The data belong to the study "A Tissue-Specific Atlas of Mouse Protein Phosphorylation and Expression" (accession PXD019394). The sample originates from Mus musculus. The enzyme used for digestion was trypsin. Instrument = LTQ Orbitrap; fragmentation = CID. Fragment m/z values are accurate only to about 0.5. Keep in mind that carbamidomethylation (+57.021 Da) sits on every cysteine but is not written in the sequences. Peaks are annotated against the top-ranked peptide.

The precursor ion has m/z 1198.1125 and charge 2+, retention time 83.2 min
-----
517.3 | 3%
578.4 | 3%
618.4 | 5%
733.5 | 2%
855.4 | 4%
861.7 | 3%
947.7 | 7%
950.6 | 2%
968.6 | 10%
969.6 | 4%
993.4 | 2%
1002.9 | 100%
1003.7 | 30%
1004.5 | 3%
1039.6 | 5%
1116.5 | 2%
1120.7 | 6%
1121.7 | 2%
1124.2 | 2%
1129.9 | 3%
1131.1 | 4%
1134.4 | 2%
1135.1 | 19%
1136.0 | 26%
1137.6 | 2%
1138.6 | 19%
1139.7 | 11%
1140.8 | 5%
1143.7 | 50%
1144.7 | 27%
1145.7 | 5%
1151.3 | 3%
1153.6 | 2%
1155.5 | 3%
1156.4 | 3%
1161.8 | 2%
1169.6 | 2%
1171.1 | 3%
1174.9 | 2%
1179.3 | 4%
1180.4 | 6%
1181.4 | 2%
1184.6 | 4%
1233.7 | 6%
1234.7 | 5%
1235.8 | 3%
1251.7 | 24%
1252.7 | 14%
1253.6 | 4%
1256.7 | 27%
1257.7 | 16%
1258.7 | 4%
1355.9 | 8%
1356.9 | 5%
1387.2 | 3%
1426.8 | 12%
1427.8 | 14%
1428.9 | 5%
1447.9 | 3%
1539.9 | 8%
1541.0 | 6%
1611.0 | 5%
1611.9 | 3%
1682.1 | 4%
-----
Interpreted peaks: 517.3 is y4; 618.4 is y5 +T; 733.5 is y6 +D; 947.7 is y8 +TL; 1143.7 is y10 +PV; 1256.7 is y11 +L; 1355.9 is y12 +V; 1426.8 is y13 +A; 1539.9 is y14 +I; 1611.0 is y15 +A; 1682.1 is y16 +A; 1002.9 is y20²⁺; 855.4 is b10; 968.6 is b11 +I; 1039.6 is b12 +A; 1138.6 is b13 +V; 1251.7 is b14 +L; 1447.9 is b16 +PV; 950.6 is b11-H2O; 1120.7 is b13-H2O; 1233.7 is b14-H2O; 969.6 is b11 M+1; 1139.7 is b13 M+1; 1144.7 is y10 M+1; 1252.7 is b14 M+1; 1257.7 is y11 M+1; 1356.9 is y12 M+1; 1427.8 is y13 M+1; 1541.0 is y14 M+1; 1611.9 is y15 M+1
Matches: {"N[Deamidated]SGMPPGAAAIAVLPVTLDTPMNR picked at isotope +1": "fairly high, 90%"}
Molecular formula: C103H172N28O33S2; Monoisotopic mass: 2393.2083 Da; Organism: Mus musculus; Residues whose order the peaks leave open: N1-M4, P5-A8, P15-V16, T17-L18, P21-R24